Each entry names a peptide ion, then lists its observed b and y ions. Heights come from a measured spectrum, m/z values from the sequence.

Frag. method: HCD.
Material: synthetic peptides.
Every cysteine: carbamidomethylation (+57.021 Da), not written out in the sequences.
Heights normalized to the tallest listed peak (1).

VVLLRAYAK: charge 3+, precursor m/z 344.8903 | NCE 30
147.113   0.540 [y1] / 199.144   0.180 [b2] / 218.150   0.220 [y2] / 361.221   0.160 [y6^2+] / 381.213   0.040 [y3] / 417.763   1.000 [y7^2+] / 452.250   0.050 [y4] / 467.298   0.470 [y8^2+] / 608.352   0.130 [y5] / 721.436   0.570 [y6] /
834.520   0.280 [y7]

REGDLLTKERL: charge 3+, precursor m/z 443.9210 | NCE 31
132.102   0.030 [y1] / 273.174   0.030 [y4^2+] / 286.151   0.020 [b2] / 288.203   0.050 [y2] / 323.698   0.100 [y5^2+] / 343.172   0.020 [b3] / 380.240   0.050 [y6^2+] / 393.211   0.020 [b7^2+] / 417.246   0.190 [y3] / 436.782   0.050 [y7^2+] /
458.199   1.000 [b4] / 545.341   0.300 [y4] / 571.283   0.740 [b5] / 646.388   0.720 [y5] / 684.367   0.170 [b6] / 759.472   0.090 [y6] / 785.415   0.030 [b7]

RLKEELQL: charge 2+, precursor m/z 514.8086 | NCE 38
132.102   0.310 [y1] / 260.160   0.090 [y2] / 264.169   0.070 [b4^2+] / 270.192   0.190 [b2] / 328.690   0.140 [b5^2+] / 385.232   0.190 [b6^2+] / 398.287   0.180 [b3] / 449.261   0.090 [b7^2+] / 527.330   0.200 [b4] / 656.373   1.000 [b5] /
769.457   0.380 [b6] / 897.515   0.080 [b7]

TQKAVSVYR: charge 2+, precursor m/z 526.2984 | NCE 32
175.119   0.170 [y1] / 230.114   0.530 [b2] / 338.182   0.050 [y2] / 358.208   0.050 [b3] / 411.745   0.390 [y7^2+] / 429.246   0.150 [b4] / 437.251   0.050 [y3] / 475.775   0.040 [y8^2+] / 524.283   0.390 [y4] / 528.314   0.060 [b5] /
623.351   0.500 [y5] / 694.388   1.000 [y6] / 822.483   0.850 [y7] / 950.542   0.010 [y8]

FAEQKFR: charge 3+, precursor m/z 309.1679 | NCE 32
175.119   0.640 [y1] / 219.113   0.090 [b2] / 225.645   0.060 [y3^2+] / 322.187   1.000 [y2] / 389.714   0.060 [y6^2+] / 450.282   0.700 [y3] / 578.341   0.840 [y4] / 707.383   0.160 [y5]

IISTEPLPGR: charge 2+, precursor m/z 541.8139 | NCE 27
227.175   0.390 [b2] / 270.169   0.030 [y5^2+] / 314.207   0.080 [b3] / 329.193   0.090 [y3] / 428.730   0.020 [y8^2+] / 442.277   0.010 [y4] / 485.272   0.010 [y9^2+] / 539.330   0.800 [y5] / 544.298   0.040 [b5] / 668.373   0.110 [y6] /
769.420   0.140 [y7] / 856.452   1.000 [y8] / 969.536   0.040 [y9]

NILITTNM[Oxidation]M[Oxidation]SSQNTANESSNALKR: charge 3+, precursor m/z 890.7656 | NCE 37
175.119   0.323 [y1] / 228.134   1.000 [b2] / 303.214   0.113 [y2] / 341.218   0.597 [b3] / 416.298   0.097 [y3] / 454.302   0.032 [b4] / 487.335   0.097 [y4] / 601.378   0.081 [y5] / 688.410   0.145 [y6] / 760.377   0.016 [y14^2+] /
775.442   0.339 [y7] / 803.893   0.032 [y15^2+] / 904.485   0.194 [y8] / 1018.528   0.355 [y9] / 1089.565   0.290 [y10] / 1190.612   0.210 [y11] / 1304.655   0.210 [y12] / 1432.714   0.081 [y13] / 1519.746   0.081 [y14] / 1606.778   0.097 [y15]

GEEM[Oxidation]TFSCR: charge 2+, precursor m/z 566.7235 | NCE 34
175.119   0.200 [y1] / 187.071   0.520 [b2] / 316.114   0.170 [b3] / 335.150   0.180 [y2] / 409.170   0.010 [y6^2+] / 422.182   0.860 [y3] / 463.149   0.030 [b4] / 569.250   0.750 [y4] / 670.298   1.000 [y5] / 817.333   0.200 [y6] /
946.376   0.110 [y7]

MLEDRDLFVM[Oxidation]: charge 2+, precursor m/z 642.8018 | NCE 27
166.053   1.000 [y1] / 245.132   0.130 [b2] / 265.122   0.500 [y2] / 374.174   0.020 [b3] / 412.190   0.110 [y3] / 437.210   0.020 [b7^2+] / 510.745   0.040 [b8^2+] / 560.279   0.020 [b9^2+] / 577.282   0.010 [y9^2+] / 645.302   0.020 [b5] /
760.329   0.050 [b6] / 796.402   0.020 [y6] / 873.413   0.310 [b7] / 911.429   0.090 [y7] / 1020.482   0.870 [b8] / 1040.472   0.420 [y8] / 1119.550   0.880 [b9] / 1153.556   0.090 [y9]

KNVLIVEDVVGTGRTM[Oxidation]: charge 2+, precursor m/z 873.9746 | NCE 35
166.053   1.000 [y1] / 243.145   0.500 [b2] / 342.214   0.869 [b3] / 423.202   0.132 [y3] / 455.298   1.000 [b4] / 480.223   0.158 [y4] / 568.382   0.711 [b5] / 638.293   0.474 [y6] / 667.450   0.237 [b6] / 737.361   0.395 [y7] /
791.452   0.132 [b15^2+] / 836.429   0.605 [y8] / 951.456   0.421 [y9] / 1080.499   0.684 [y10] / 1179.567   0.974 [y11] / 1292.651   0.369 [y12]

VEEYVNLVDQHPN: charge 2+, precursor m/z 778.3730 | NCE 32
133.061   0.020 [y1] / 229.118   1.000 [b2] / 230.114   0.290 [y2] / 358.161   0.730 [b3] / 367.172   0.290 [y3] / 495.231   0.180 [y4] / 521.224   0.240 [b4] / 610.258   0.350 [y5] / 620.293   0.040 [b5] / 709.326   0.330 [y6] /
734.336   0.020 [b6] / 822.410   0.170 [y7] / 847.420   0.040 [b7] / 936.453   0.420 [y8] / 1035.522   0.200 [y9] / 1198.585   0.100 [y10] / 1327.628   0.070 [y11]

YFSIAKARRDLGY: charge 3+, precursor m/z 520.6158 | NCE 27
311.139   0.080 [b2] / 398.171   0.010 [b3] / 525.296   0.050 [y9^2+] / 581.838   0.060 [y10^2+] / 625.354   1.000 [y11^2+] / 689.883   0.020 [b12^2+] / 698.888   0.280 [y12^2+]

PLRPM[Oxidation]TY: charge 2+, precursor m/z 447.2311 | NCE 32
182.081   0.849 [y1] / 211.144   0.140 [b2] / 232.653   0.047 [b4^2+] / 283.129   0.291 [y2] / 306.170   0.640 [b5^2+] / 356.694   0.209 [b6^2+] / 367.245   0.477 [b3] / 430.164   0.023 [y3] / 464.298   0.047 [b4] / 527.217   0.163 [y4] /
611.333   0.430 [b5] / 683.318   0.593 [y5] / 712.381   0.209 [b6] / 796.402   1.000 [y6]